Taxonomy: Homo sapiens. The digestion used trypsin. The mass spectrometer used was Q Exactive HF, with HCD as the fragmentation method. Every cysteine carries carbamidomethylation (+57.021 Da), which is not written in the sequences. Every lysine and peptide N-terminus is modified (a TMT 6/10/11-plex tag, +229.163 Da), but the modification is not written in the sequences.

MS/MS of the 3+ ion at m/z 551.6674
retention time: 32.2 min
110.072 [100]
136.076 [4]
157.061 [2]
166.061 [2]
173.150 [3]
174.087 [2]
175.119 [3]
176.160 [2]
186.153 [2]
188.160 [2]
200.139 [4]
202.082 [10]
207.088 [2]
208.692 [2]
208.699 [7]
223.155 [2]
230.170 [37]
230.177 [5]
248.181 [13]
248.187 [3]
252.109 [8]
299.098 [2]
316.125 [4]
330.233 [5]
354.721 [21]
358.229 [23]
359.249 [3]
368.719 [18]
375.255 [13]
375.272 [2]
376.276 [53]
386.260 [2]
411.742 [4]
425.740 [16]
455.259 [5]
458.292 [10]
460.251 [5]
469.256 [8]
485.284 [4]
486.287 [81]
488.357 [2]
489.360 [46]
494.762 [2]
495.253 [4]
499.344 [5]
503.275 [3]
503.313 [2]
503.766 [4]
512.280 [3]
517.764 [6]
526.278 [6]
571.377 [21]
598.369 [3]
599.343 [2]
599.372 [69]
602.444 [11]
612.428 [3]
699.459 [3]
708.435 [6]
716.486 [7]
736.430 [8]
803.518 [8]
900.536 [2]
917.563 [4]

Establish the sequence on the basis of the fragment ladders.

Charge 3+ and m/z 551.6674 put the neutral mass of the precursor at 1651.980 Da.

y fragments, read from the C-terminus, starting with one water and one proton (19.018):
y1 376.276: +357.258 = K(+229.16)
y2 489.360: +113.084 = L/I
y3 602.444: +113.084 = L/I
y4 716.486: +114.042 = N
y5 803.518: +87.032 = S
y6 917.563: +114.045 = N
Taking the last y ion from MH+ leaves 735.42 = a gap, not read here

b series, N-terminal end first, starting from the mass of a proton (1.007):
b1 358.229: +357.222 = Q with the terminal +229.16
b2 486.287: +128.058 = Q
b3 599.372: +113.085 = L/I
b4 736.430: +137.058 = H

Answer: the peptide is QQLHNSNIIK, with calculated mass 1651.978 Da. The mass differences alone cannot distinguish L from I.

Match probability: 99%
Ion assignments: 110.072 imm. H; 486.287 b2+; 599.372 b3+; 376.276 y1+; 489.360 y2+; 230.170 tag ion; 358.229 b1+; 571.377 a3+; 368.719 b4++; 425.740 b5++; 602.444 y3+; 202.082 int NS; 458.292 a2+; 469.256 b6++; 803.518 y5+; 736.430 b4+; 252.109 int HN; 716.486 y4+; 708.435 a4+; 517.764 b7-NH3++; 526.278 b7++; 330.233 a1+; 460.251 b6-H2O++; 917.563 y6+; 316.125 int NSN; 699.459 y4-NH3+; 359.249 y1-NH3+; 174.087 int NS-CO; 900.536 y6-NH3+